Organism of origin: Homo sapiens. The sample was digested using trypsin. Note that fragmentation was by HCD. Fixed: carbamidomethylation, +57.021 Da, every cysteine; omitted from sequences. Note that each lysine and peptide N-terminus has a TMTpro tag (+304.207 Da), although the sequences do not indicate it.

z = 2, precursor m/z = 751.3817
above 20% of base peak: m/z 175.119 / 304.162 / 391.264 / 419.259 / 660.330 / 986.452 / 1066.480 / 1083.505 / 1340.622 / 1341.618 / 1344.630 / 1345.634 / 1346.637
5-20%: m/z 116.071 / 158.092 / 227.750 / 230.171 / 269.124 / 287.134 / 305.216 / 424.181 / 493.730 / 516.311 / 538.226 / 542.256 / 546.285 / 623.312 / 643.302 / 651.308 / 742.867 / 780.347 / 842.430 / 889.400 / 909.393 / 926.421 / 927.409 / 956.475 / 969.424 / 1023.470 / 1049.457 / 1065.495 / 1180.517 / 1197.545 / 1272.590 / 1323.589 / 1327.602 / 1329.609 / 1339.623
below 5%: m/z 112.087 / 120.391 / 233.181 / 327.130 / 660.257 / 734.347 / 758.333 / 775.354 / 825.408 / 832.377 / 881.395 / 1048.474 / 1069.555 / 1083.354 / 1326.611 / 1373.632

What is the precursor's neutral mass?
1500.749 Da, the result of (m/z minus 1.00728) times 2.

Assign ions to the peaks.
112.087 Imm-R-NH3, 158.092 y1-NH3, 175.119 y1, 287.134 y2-NH3, 304.162 y2, 305.216 cleaved tag, 327.130 internal-PGGD, 391.264 a1, 419.259 b1, 424.181 internal-PPGGD, 493.730 y9 2+, 516.311 b2, 538.226 internal-PPGGDN, 542.256 y10 2+, 546.285 y4, 643.302 y5-NH3, 660.330 y5, 742.867 precursor-NH3 2+, 758.333 y6-NH3, 775.354 y6, 825.408 b6-NH3, 832.377 y7, 842.430 b6, 889.400 y8, 956.475 b7, 969.424 y9-NH3, 986.452 y9, 1065.495 y10-H2O, 1066.480 y10-NH3, 1069.555 b8, 1083.505 y10

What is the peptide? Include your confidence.
NPPGGDNLEER (0.99)

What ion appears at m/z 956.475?
At m/z 956.475: b7, corresponding to the first 7 residues (NPPGGDN), charge 1+.

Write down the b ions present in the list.
b1, b2, b6, b7 and b8.

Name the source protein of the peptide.
Cell cycle control protein 50A (TMEM30A, Q9NV96), residues 216 to 226.

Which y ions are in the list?
y1, y2, y4, y5, y6, y7, y8, y9 and y10.